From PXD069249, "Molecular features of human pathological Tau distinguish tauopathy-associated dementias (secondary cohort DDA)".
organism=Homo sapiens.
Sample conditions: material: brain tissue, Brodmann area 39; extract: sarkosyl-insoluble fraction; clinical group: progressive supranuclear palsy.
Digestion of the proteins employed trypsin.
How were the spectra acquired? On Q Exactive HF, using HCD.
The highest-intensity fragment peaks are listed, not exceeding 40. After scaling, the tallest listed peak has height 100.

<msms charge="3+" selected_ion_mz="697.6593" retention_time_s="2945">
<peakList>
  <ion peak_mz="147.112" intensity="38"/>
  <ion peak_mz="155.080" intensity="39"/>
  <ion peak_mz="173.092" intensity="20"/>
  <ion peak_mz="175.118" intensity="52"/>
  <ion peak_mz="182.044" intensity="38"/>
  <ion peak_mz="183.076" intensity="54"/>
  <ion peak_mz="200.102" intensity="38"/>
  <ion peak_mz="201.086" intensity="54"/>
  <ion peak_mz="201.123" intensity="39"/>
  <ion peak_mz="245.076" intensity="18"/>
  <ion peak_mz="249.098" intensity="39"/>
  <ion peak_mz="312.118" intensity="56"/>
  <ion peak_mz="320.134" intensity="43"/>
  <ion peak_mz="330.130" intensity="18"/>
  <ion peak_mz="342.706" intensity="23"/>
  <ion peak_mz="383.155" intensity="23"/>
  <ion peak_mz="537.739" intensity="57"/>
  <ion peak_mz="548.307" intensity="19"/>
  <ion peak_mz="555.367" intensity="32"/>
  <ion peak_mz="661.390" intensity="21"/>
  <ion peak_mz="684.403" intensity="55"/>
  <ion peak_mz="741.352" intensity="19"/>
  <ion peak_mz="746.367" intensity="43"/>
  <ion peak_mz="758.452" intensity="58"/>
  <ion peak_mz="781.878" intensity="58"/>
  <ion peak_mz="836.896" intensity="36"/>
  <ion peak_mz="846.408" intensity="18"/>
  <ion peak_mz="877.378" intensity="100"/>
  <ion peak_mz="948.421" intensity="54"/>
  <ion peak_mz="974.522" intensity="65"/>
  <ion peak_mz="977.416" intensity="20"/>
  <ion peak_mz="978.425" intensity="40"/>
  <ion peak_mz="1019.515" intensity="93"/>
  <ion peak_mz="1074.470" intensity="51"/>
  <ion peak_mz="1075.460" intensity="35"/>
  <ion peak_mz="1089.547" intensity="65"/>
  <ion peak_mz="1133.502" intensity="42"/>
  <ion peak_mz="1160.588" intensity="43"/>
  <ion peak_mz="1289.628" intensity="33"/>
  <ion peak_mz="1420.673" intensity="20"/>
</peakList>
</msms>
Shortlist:
#1 EAEAQAAMEAN(deam)SEGSLTRPK | 99%
Elemental formula: C84H139N25O35S | Theoretical neutral mass: 2089.9586 Da | Mass error: -1.2 ppm | Share of listed intensity explained: 50% | Cleavages seen: 11 of 19 | Species: Homo sapiens | Observed mass: 2089.956 Da | Order not fixed by the main ion series: E1-A2, A4-Q5, S12-E13, G14-P19
Peak identities:
* 147.11 = y1
* 173.09 = a2
* 183.08 = b2-18
* 200.10 = int. AQ
* 201.09 = b2
* 201.12 = int. SL
* 312.12 = b3-18
* 330.13 = b3
* 342.71 = y6-17(2+)
* 383.16 = b4-18
* 684.40 = y6-17
* 746.37 = y14(2+)
* 758.45 = y7
* 781.88 = y15(2+)
* 836.90 = y16-18(2+)
* 974.52 = y9
* 1089.55 = y10
* 1160.59 = y11
* 1289.63 = y12
* 1420.67 = y13